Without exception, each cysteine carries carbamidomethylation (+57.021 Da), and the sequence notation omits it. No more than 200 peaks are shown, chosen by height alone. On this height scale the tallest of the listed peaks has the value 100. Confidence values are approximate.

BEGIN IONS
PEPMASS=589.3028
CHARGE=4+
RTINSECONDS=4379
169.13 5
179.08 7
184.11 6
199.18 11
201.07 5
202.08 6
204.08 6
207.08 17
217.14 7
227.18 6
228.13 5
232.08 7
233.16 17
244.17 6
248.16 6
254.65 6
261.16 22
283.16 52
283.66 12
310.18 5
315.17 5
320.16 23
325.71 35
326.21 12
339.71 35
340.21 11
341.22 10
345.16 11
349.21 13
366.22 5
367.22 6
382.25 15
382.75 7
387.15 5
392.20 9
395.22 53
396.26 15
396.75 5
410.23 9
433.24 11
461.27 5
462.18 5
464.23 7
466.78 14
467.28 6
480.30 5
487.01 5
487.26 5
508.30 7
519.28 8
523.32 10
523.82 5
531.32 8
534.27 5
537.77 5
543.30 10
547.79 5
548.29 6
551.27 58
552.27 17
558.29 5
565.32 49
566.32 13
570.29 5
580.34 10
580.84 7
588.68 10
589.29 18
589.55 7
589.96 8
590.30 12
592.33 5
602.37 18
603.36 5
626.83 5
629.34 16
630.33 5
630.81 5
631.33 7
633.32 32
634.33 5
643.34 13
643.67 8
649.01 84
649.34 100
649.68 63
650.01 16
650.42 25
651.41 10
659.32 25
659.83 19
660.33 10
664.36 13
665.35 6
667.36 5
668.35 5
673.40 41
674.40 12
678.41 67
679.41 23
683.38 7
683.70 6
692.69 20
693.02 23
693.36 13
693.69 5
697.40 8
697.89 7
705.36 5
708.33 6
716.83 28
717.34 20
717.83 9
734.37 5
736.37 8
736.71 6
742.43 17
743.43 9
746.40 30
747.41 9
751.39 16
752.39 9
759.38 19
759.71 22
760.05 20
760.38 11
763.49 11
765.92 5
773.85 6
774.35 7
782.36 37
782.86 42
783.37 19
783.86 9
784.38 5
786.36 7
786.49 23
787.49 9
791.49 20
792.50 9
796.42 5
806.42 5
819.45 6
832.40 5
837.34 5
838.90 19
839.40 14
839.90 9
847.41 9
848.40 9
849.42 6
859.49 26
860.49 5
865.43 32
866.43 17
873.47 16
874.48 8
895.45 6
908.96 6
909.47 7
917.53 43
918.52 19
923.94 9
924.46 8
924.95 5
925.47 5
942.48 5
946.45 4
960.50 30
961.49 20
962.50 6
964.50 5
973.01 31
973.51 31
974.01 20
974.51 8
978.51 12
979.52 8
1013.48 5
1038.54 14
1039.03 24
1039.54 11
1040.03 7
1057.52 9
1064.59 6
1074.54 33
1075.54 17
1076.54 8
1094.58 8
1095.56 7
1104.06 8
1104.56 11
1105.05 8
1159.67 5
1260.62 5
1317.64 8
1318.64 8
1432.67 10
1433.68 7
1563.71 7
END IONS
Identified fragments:
- 254.65: b4++
- 283.16: b5++
- 283.66: b5++ M+1
- 310.18: y2
- 339.71: b6++
- 340.21: b6++ M+1
- 367.22: a3
- 395.22: b3
- 480.30: a4
- 508.30: b4
- 519.28: b9++
- 537.77: y8++
- 547.79: b10++
- 548.29: b5-NH3
- 565.32: b5
- 566.32: b5 M+1
- 629.34: y4
- 630.81: y9++
- 659.32: y10++
- 659.83: y10++ M+1
- 660.33: y10++ M+2
- 678.41: b6
- 679.41: b6 M+1
- 708.33: y11-NH3++
- 716.83: y11++
- 717.34: y11++ M+1
- 717.83: y11++ M+2
- 742.43: y5
- 743.43: y5 M+1
- 763.49: a7
- 773.85: y12-NH3++
- 774.35: y12-NH3++ M+1
- 782.36: y12++
- 782.86: y12++ M+1
- 783.37: y12++ M+2
- 791.49: b7
- 792.50: b7 M+1
- 838.90: y13++
- 839.40: y13++ M+1
- 839.90: y13++ M+2
- 873.47: y6
- 895.45: y14++
- 942.48: y7-H2O
- 960.50: y7
- 961.49: y7 M+1
- 962.50: y7 M+2
- 1074.54: y8
- 1075.54: y8 M+1
- 1094.58: b10
- 1260.62: y9
- 1317.64: y10
- 1318.64: y10 M+1
- 1432.67: y11
- 1433.68: y11 M+1
- 1563.71: y12
Best candidate: RTHLGLIMDGWNSMIRYYK - confident
Elemental formula: C106H164N30O27S2 | Explained intensity: 33% | Bond coverage: 14 of 18 | Organism: Homo sapiens | Measured neutral mass: 2353.182 Da
Likely interfering peptide: IFMLAASVGIR (2+), giving b2 261.16, b3 392.20, y5 531.32, y6 602.37, y7 673.40, y8 786.49, y9 917.53, y10 1064.59

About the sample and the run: The sample was taken from Homo sapiens. Recorded for this sample: strain: U2OS; treatment: hydroxyurea; time: 24 h; extract: His10-SUMO-2 conjugate purification (denaturing). Digested with trypsin. The method of fragmentation was HCD.